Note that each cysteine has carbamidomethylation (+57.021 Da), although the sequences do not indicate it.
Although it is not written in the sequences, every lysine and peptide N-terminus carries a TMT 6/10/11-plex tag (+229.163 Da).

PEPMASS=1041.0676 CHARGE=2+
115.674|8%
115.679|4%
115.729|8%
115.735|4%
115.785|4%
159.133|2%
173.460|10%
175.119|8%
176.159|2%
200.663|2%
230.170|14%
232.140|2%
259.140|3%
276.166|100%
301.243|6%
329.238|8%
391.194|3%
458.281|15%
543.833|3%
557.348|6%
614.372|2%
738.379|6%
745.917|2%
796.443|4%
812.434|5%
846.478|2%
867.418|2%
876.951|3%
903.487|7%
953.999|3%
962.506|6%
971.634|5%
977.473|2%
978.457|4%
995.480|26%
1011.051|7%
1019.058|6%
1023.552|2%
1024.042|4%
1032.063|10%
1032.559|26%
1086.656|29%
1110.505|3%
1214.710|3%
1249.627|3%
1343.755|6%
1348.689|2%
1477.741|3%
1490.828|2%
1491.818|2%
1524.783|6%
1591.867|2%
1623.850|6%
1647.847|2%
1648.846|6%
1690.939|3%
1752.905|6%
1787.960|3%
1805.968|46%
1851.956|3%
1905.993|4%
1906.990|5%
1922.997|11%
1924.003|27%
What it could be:
- VEVGKDQEFTVDTR (99%)
Modifications: only the fixed ones | Elemental formula: C85[13C]8H151N21[15N]2O30 | Share of listed intensity explained: 73% | Bond coverage: 13 of 13 | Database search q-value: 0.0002 | Protein match: Filamin-B (FLNB, O75369) | Organism: Homo sapiens | Residues whose order the peaks leave open: none
Fragment ions: y1 = 175.119, y2 = 276.166, y3 = 391.194, y6 = 738.379, y7 = 867.418, y8 = 995.480, y9 = 1110.505, y11 = 1524.783, y12 = 1623.850, y12^2 = 812.434, y13 = 1752.905, y13^2 = 876.951, b1 = 329.238, b2 = 458.281, b3 = 557.348, b4 = 614.372, b5 = 971.634, b6 = 1086.656, b7 = 1214.710, b8 = 1343.755, b9 = 1490.828, b9^2 = 745.917, b10 = 1591.867, b10^2 = 796.443, b11 = 1690.939, b12 = 1805.968, b12^2 = 903.487, y2-17 = 259.140, y8-18 = 977.473, y8-17 = 978.457, b12-18 = 1787.960, a1 = 301.243, parent-18^2 = 1032.063, parent-17^2 = 1032.559, whole tag = 230.170, b9 M+1 = 1491.818

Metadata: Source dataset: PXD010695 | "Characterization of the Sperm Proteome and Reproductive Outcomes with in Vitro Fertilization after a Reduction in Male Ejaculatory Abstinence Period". The specimen is from Homo sapiens. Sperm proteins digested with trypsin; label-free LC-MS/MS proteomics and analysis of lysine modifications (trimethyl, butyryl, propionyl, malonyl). Protein cleavage by trypsin. The instrument in this experiment was Orbitrap Fusion; ions were fragmented by HCD.